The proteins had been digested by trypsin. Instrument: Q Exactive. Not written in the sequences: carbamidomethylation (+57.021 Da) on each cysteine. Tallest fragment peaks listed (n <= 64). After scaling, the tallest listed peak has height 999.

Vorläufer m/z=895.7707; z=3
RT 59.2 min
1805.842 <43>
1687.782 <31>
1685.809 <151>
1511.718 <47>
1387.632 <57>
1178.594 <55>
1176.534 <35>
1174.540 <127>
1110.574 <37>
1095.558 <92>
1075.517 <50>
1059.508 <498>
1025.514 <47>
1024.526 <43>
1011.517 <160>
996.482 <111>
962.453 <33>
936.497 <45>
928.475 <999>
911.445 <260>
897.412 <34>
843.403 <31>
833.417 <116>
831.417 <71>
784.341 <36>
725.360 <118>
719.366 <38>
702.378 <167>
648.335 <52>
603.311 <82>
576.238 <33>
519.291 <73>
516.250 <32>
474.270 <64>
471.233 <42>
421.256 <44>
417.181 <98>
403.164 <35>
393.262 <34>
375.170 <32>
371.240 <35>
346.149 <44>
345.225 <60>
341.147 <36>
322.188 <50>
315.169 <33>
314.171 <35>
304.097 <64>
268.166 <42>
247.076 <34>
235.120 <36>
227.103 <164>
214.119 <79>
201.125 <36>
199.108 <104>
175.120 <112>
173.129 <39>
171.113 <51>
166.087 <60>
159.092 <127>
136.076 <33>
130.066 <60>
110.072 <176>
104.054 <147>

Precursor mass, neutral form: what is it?
2684.290 Da, where the mass equals 3 times (m/z − 1.00728).

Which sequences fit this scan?
LGMDVVLAHPEGYEVM(+15.99)PEVEEVAR (near certain)

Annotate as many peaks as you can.
928.475 = y8, 911.445 = y8-NH3, 110.072 = immonium H, 702.378 = y6, 227.103 = internal PE, 1011.517 = y9-CH4SO, 1685.809 = y15-CH4SO, 104.054 = immonium M, 175.120 = y1, 199.108 = internal PE-CO, 417.181 = b4, 603.311 = y5, 831.417 = y7, 474.270 = y4, 304.097 = internal GMD, 345.225 = y3, 171.113 = b2, 322.188 = internal LAH, 1075.517 = y9, 1511.718 = b14, 936.497 = b9, 421.256 = internal VLAH, 1110.574 = y10-CH4SO, 235.120 = internal HP, 314.171 = internal DVV, 403.164 = internal GMDV, 247.076 = internal MD, 136.076 = immonium Y, 516.250 = b5
Probable second peptide in the scan: VPGTQNQWLATVNVDPENAEATATR, charge 3, m/z 894.78; its peaks: 519.291 = y5, 648.335 = y6, 719.366 = y7, 725.360 = b7, 833.417 = y8, 962.453 = y9, 1024.526 = b9, 1059.508 = y10, 1095.558 = b10, 1174.540 = y11